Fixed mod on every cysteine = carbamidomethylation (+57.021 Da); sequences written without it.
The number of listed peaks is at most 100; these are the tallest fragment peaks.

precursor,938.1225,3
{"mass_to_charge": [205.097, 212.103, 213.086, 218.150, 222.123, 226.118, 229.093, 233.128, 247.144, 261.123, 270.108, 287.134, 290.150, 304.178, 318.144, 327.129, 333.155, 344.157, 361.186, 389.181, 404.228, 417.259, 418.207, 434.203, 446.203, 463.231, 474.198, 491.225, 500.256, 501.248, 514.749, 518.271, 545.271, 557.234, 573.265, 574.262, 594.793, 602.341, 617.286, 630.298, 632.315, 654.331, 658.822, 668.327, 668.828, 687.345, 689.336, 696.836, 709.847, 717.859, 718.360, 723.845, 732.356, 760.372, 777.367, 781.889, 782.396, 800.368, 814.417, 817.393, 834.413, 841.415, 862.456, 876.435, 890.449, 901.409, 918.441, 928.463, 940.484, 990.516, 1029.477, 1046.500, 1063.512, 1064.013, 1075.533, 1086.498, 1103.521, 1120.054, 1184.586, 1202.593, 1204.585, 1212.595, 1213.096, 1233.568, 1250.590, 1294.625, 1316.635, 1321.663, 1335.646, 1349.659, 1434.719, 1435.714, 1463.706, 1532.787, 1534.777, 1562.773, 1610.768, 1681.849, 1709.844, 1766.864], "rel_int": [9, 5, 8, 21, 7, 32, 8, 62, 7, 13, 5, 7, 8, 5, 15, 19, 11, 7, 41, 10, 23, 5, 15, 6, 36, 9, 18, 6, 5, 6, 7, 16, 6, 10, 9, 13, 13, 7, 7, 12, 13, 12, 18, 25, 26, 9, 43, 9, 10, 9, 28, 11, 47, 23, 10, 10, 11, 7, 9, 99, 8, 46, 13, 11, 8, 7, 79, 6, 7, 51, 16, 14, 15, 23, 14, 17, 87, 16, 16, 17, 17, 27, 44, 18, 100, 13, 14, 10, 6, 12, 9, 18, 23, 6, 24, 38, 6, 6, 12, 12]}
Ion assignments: no assignments
Possible sequences: not identified

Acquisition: Protease: trypsin. What were the spectra measured on? Q Exactive HF.